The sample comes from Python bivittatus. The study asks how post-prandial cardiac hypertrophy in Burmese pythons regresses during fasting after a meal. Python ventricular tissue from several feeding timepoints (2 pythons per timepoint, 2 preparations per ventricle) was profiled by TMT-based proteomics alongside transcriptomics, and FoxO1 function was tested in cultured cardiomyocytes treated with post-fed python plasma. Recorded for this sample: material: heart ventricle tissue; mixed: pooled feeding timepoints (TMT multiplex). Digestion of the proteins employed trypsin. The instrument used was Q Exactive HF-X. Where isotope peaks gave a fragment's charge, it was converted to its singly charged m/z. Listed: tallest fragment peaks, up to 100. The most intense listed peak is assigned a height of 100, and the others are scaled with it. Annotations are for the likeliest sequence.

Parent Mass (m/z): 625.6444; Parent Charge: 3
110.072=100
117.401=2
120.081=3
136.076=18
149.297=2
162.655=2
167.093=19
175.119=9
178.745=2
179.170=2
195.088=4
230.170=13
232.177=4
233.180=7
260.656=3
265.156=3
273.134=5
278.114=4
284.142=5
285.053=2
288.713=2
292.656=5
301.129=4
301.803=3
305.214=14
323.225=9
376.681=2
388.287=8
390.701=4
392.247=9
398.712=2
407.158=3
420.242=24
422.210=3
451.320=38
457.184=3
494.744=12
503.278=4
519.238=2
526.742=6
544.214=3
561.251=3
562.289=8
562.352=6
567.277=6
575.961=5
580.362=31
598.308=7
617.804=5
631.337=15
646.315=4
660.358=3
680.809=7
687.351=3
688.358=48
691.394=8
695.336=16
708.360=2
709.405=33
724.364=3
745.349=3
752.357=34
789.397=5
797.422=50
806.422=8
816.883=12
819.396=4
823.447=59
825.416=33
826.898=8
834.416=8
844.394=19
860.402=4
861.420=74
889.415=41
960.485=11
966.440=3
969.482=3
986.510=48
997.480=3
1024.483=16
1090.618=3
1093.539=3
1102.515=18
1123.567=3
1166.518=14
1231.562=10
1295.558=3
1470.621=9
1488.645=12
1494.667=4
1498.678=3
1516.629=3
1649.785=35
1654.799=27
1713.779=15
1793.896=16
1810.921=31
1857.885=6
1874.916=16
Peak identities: 110.07 Imm-H | 136.08 Imm-Y | 167.09 internal GH-CO | 195.09 internal GH | 273.13 internal HY-CO | 278.11 internal YN | 301.13 internal HY | 305.21 tag ion | 392.25 a1+ | 407.16 internal YNE | 420.24 b1+ | 451.32 y1+ | 503.28 b2-CH4SO+ | 526.74 b6++ | 544.21 internal HYNE | 562.29 y6++ | 562.35 y2-H2O+ | 567.28 b2+ | 580.36 y2+ | 631.34 b3-CH4SO+ | 646.32 y8-NH3++ | 688.36 b4-CH4SO+ | 691.39 y3-H2O+ | 695.34 b3+ | 709.41 y3+ | 724.36 a4+ | 752.36 b4+ | 806.42 y4-NH3+ | 823.45 y4+ | 825.42 b5-CH4SO+ | 861.42 a5+ | 889.42 b5+ | 969.48 y5-NH3+ | 986.51 y5+ | 1102.52 b7-CH4SO+ | 1123.57 y6+ | 1166.52 b7+ | 1231.56 b8-CH4SO+ | 1295.56 b8+ | 1874.92 parent+
Likeliest peptide: (tmtpro)-DM(ox)QGHYNEEK(tmtpro) [near certain]
Modifications: a TMTpro tag on the N-terminus, oxidation on M2 and a TMTpro tag on K10
Chemical formula: C67[13C]14H125N17[15N]4O27S
Precursor mass error: -0.6 ppm
Matched intensity: 63%
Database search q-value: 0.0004
Species: Python bivittatus
Residues the ladder does not order: none